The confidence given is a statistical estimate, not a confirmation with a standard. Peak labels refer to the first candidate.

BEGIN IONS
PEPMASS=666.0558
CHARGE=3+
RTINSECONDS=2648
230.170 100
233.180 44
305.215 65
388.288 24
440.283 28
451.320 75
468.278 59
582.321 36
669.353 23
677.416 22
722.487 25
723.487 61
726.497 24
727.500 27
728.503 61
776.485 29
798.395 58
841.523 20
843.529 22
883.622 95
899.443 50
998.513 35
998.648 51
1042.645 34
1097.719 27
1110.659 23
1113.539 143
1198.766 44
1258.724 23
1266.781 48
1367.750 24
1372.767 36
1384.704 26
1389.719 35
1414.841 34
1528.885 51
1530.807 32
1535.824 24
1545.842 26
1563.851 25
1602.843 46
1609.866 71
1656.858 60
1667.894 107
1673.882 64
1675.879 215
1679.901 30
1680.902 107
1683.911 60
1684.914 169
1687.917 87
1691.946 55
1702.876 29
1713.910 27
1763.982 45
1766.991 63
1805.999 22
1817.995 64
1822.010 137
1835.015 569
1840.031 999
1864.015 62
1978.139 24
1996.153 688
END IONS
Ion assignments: y1 at 451.320; y2 at 883.622; y3 at 998.648; y4 at 1097.719; y5 at 1198.766; y7 at 1414.841; y8 at 1528.885; b1 at 468.278; b2 at 582.321; b3 at 669.353; b4 at 798.395; b5 at 899.443; b6 at 998.513; b7 at 1113.539; b8 at 1545.842; a1 at 440.283; parent at 1996.153; whole tag at 305.215
Peptide: (+304.21)-YNSETVDK(+304.21)K(+304.21)
Match probability: 0.99
Mods: a TMTpro tag on the N-terminus, a TMTpro tag on K8 and a TMTpro tag on K9
Precursor error: -0.1 ppm
Share of listed intensity explained: 29%
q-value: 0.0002
Protein: Nardilysin (Nrdc, P47245)
Organism: Rattus norvegicus
Stretches of unproven order: none

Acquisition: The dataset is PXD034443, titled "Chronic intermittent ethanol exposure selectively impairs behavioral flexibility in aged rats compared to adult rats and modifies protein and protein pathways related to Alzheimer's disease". Species: Rattus norvegicus. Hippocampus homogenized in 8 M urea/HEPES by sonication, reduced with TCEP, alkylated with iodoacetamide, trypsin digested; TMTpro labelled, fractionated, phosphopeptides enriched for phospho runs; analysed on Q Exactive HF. The sample: material: hippocampus; time: young adult (8 weeks old at start); tmt mix: ethanol gavage and water gavage rats; fraction: 5. The protein sample was treated with trypsin for digestion. Instrument: Q Exactive HF.